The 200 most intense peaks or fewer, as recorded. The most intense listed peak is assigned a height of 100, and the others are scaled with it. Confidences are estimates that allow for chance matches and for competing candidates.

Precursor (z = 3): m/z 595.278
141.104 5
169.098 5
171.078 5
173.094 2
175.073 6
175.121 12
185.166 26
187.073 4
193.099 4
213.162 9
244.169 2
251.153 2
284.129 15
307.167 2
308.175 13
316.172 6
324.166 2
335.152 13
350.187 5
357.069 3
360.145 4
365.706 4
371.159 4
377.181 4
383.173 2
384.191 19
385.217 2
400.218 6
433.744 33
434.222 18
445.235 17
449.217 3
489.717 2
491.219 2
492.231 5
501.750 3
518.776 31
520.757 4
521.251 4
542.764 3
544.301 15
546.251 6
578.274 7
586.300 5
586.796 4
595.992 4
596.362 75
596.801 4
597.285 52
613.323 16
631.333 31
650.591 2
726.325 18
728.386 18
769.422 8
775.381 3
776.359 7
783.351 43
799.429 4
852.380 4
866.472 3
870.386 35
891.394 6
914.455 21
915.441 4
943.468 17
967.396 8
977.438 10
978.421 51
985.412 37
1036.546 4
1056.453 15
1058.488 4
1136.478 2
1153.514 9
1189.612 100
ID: [Carbamidomethyl]-LHHVSPADSGEYVC[Carbamidomethyl]R
Match confidence: likely
Precursor neutral mass: 1782.812 Da
Annotated peaks: internal PA-CO at 141.104, internal PA at 169.098, y1 at 175.121, internal AD at 187.073, internal PAD at 284.129, b5-H2O²⁺ at 307.167, b2 at 308.175, b5²⁺ at 316.172, y2 at 335.152, internal SPAD at 371.159, y6-H2O²⁺ at 383.173, b7²⁺ at 400.218, y3 at 434.222, b3 at 445.235, b10-H2O²⁺ at 520.757, b4 at 544.301, y4 at 597.285, b5-H2O at 613.323, b5 at 631.333, y5 at 726.325, b6 at 728.386, y6 at 783.351, b7 at 799.429, y7-H2O at 852.380, y7 at 870.386, b8 at 914.455, y8-H2O at 967.396, y8 at 985.412, y9 at 1056.453, y10-NH3 at 1136.478, y10 at 1153.514

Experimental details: The origin of the sample is Homo sapiens. Sample conditions: material: laser-microdissected glomeruli (FFPE kidney biopsy); clinical group: C3 glomerulonephritis. Proteins were proteolysed with trypsin.